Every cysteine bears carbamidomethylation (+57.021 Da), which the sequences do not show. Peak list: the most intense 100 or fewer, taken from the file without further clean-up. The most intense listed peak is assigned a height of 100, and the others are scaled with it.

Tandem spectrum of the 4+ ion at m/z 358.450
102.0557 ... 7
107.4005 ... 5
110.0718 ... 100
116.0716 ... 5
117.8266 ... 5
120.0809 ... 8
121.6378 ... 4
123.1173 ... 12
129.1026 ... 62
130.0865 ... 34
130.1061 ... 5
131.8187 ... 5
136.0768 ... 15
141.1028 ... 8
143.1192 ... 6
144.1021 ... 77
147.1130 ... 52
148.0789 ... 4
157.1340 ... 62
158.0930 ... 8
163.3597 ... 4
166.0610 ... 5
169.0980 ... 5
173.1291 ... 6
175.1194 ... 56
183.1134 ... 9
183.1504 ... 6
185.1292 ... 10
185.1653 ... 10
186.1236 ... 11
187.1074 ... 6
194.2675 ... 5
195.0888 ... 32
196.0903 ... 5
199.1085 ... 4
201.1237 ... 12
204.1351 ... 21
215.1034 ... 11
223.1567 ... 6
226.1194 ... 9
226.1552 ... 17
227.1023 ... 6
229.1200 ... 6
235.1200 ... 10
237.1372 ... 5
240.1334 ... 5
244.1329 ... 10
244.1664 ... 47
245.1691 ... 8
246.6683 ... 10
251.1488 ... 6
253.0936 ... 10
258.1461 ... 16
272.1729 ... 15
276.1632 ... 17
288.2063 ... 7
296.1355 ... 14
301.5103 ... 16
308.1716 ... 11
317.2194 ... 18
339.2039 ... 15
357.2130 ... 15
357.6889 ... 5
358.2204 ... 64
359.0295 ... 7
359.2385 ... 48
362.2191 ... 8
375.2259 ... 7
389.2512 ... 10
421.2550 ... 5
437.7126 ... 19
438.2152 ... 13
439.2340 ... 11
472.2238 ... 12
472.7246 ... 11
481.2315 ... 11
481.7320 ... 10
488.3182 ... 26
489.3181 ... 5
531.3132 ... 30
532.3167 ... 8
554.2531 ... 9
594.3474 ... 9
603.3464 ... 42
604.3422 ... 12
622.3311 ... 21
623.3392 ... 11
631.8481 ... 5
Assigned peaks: 110.0718 imm H, 129.1026 y1-H2O, 147.1130 y1, 244.1664 y2, 130.0865 y1-NH3, 195.0888 b2, 622.3311 b6, 437.7126 b8²⁺, 226.1552 y2-H2O, 296.1355 b3, 438.2152 b8²⁺ isotope, 472.2238 b9-H2O²⁺, 472.7246 b9-H2O²⁺ isotope, 623.3392 b6 isotope, 481.2315 b9²⁺, 481.7320 b9²⁺ isotope, 245.1691 y2 isotope, 196.0903 b2 isotope, 130.1061 y1-H2O isotope
Proposed sequence: HGTLNVHDSLLPK
Reliability: very high, 99%
Runners-up: nothing close
PTMs: none
Share of listed intensity explained: 34%
Bonds covered: 7 of 12
Protein match: Methionyl-tRNA formyltransferase (OGH68_30800, A0ABY6IEU9)
Measured neutral mass: 1429.771 Da

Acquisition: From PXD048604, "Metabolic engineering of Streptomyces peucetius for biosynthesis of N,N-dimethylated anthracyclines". Sample species: Streptomyces peucetius subsp. caesius. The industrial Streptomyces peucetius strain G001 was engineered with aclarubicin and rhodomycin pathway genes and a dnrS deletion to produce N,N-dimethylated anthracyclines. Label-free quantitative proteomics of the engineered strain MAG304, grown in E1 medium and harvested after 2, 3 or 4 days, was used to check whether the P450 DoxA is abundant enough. Protease for the digest: trypsin. How were the spectra acquired? On Q Exactive HF, using HCD.